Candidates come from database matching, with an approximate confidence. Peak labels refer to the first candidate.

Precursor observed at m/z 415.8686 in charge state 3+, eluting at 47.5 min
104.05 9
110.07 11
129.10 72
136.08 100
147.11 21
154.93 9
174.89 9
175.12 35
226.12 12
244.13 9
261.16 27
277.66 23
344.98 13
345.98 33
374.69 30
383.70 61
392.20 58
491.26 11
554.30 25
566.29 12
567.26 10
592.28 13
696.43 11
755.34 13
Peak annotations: 104.05: Imm-M, 129.10: y1-H2O, 136.08: Imm-Y, 147.11: y1, 244.13: y2-NH3, 261.16: y2, 392.20: y3, 491.26: y4, 592.28: b5, 755.34: b6
Putative peptide: NYKGEYVMNK, probability 0.99
Modified residues: none
Calculated monoisotopic mass: 1244.5860 Da
Precursor mass error: -1.6 ppm
Bond coverage: 5 of 9
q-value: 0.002
Source protein: Small ribosomal subunit protein mS45 (MRPS35, P53292)
Position in protein: 66-75
Species: Saccharomyces cerevisiae
Observed mass: 1244.584 Da

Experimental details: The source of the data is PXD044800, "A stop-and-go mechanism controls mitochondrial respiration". The sample comes from Saccharomyces cerevisiae. Sample conditions: material: mitochondria. Enzyme: trypsin. The mass spectrometer used for acquisition was Orbitrap Exploris 480.